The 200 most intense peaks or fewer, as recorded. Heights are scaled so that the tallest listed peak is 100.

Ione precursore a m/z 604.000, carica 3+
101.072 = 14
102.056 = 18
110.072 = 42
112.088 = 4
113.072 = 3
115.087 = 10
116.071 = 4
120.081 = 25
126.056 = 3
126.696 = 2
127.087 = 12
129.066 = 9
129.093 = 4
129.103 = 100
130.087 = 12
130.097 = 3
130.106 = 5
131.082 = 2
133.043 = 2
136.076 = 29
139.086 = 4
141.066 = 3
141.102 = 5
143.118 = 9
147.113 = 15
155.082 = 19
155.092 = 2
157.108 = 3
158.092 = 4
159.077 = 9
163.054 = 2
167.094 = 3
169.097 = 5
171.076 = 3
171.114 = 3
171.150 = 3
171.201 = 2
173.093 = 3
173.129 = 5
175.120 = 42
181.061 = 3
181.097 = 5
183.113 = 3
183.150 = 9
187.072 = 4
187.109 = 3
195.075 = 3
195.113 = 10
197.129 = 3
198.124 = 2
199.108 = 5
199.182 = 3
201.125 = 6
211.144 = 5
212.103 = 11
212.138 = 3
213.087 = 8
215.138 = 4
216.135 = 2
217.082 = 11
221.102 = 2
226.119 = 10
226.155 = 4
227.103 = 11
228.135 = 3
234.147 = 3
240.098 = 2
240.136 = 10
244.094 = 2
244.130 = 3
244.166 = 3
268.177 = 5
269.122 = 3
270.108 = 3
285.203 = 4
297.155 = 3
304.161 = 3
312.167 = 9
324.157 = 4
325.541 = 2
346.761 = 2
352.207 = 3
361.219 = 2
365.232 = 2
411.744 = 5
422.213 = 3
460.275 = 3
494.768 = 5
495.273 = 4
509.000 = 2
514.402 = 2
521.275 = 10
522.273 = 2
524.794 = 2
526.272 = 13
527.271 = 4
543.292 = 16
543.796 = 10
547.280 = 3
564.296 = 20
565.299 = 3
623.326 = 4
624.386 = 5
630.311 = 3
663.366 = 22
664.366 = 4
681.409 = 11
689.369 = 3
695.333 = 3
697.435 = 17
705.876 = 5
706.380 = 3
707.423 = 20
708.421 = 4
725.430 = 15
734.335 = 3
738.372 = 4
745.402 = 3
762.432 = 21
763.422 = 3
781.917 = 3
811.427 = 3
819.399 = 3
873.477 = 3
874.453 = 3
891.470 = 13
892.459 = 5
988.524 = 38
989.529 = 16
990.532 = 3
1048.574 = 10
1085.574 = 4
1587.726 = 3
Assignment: KRPLETPPEVVC(+57.02)TKR (probable)
Modifications: carbamidomethylation on C12
Elemental formula: C78H136N24O23S
Backbone bonds with an ion: 9 of 14
Protein match: RNA-binding protein Nova-2 (NOVA2, Q9UNW9)
Location: 10-24
Neutral mass: 1808.978 Da
Residues the ladder does not order: K1-R2, P3-E5, C12-K14
Labelled peaks:
- 175.120: y1 +R
- 564.296: y4 +C(+57.02)TK
- 663.366: y5 +V
- 762.432: y6 +V
- 891.470: y7 +E
- 988.524: y8 +P
- 494.768: y8(2+)
- 1085.574: y9 +P
- 543.292: y9(2+)
- 285.203: b2 +KR
- 624.386: b5 +PLE
- 725.430: b6 +T
- 411.744: b7(2+) +P
- 460.275: b8(2+) +P
- 1048.574: b9 +E
- 524.794: b9(2+)
- 157.108: y1-H2O
- 158.092: y1-NH3
- 745.402: y6-NH3
- 873.477: y7-H2O
- 874.453: y7-NH3
- 705.876: y12-H2O(2+)
- 268.177: b2-NH3
- 365.232: b3-NH3
- 707.423: b6-H2O
- 697.435: a6
- 324.157: int PPE
- 102.056: imm. E
- 112.088: imm. R-NH3
- 133.043: imm. C(cam)
- 495.273: y8(2+) iso1
- 543.796: y9(2+) iso1
- 565.299: y4 iso1
- 664.366: y5 iso1
- 706.380: y12-H2O(2+) iso1
- 708.421: b6-H2O iso1
- 989.529: y8 iso1
- 990.532: y8 iso2

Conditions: Sample origin: Homo sapiens. Recorded for this sample: strain: HUVEC (primary human umbilical vein endothelial cells); material: endothelial cells; extract: cytoplasmic protein fraction; treatment: untreated control; method: Q Exactive, data-dependent acquisition, label-free. The protease used was trypsin. Peptides were fragmented with HCD.